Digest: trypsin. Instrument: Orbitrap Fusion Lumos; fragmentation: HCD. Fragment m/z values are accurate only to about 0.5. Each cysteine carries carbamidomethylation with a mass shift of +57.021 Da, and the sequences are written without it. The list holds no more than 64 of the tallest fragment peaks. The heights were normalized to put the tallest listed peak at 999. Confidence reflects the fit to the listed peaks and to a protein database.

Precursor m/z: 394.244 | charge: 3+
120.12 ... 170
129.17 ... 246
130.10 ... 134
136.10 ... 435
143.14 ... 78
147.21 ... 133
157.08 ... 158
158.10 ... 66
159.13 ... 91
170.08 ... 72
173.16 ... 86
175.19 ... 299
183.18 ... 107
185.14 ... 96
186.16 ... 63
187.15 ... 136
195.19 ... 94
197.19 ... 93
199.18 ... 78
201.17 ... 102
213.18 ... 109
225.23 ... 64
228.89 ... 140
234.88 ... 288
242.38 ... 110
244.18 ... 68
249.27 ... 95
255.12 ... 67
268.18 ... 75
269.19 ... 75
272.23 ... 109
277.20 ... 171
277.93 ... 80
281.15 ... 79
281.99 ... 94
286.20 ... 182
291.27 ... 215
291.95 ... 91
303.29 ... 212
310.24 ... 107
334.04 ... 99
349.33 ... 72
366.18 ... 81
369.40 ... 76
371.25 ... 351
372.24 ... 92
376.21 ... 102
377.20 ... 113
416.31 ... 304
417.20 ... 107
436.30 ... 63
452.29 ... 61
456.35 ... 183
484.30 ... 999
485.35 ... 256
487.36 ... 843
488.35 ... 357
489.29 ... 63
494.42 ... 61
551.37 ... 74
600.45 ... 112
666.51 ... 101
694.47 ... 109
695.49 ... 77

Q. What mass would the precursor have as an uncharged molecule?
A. It comes to 1179.710 Da, via (m/z − 1.00728) × 3.

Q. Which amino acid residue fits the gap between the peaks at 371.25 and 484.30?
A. The spacing of 113.05 matches leucine or isoleucine (L/I), whose residue mass is 113.08.

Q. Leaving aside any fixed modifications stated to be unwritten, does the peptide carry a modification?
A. Negative.

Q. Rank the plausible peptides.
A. {"DVRLPIALQR": "98%"}

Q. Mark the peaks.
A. 175.19 y1, 187.15 a2, 197.19 b2-H2O, 244.18 y4++, 286.20 y2-NH3, 291.27 b5++, 303.29 y2, 349.33 y6++, 371.25 b3, 372.24 b3 M+1, 416.31 y3, 417.20 y3 M+1, 456.35 a4, 484.30 b4, 485.35 b4 M+1, 487.36 y4, 488.35 y4 M+1, 600.45 y5, 694.47 b6

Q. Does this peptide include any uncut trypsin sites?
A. Yes, 1; the enzyme did not cut after R3.

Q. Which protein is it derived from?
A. Band 7 domain-containing protein (A0A913YX86), residues 207 to 216.

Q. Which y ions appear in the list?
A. y1, y2, y3, y4, y5 and y6.